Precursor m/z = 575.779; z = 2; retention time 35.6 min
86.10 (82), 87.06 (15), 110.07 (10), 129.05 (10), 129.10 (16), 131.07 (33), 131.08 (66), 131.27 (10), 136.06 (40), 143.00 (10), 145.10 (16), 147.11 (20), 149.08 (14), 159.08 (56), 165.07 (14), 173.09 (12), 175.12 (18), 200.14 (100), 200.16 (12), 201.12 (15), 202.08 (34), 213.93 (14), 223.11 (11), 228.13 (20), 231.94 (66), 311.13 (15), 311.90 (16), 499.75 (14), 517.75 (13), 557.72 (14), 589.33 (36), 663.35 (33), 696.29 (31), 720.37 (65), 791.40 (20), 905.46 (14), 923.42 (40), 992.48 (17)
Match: SASNAMDSVLR [very strong, 99%]
Calculated monoisotopic mass: 1149.5448 Da
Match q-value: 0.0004
Taxon: Saccharomyces cerevisiae
Neutral mass: 1149.543 Da
Fragment annotation: 175.12: y_1, 589.33: y_5, 720.37: y_6, 791.40: y_7, 905.46: y_8, 992.48: y_9, 159.08: b_2, 131.08: a_2, 86.10: Imm-L/I, 87.06: Imm-N

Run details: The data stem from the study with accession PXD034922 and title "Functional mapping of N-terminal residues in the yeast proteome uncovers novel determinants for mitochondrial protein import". Sample source (organism): Saccharomyces cerevisiae. The sample: strain: BY4741; material: cells; genotype: NAT3-protein A tagged; treatment: bait Nat3p (NatB); extract: IgG affinity purification of translating ribosomes (sel-TRAP). The proteins underwent trypsin digestion. Fragmentation: HCD; instrument: Q Exactive.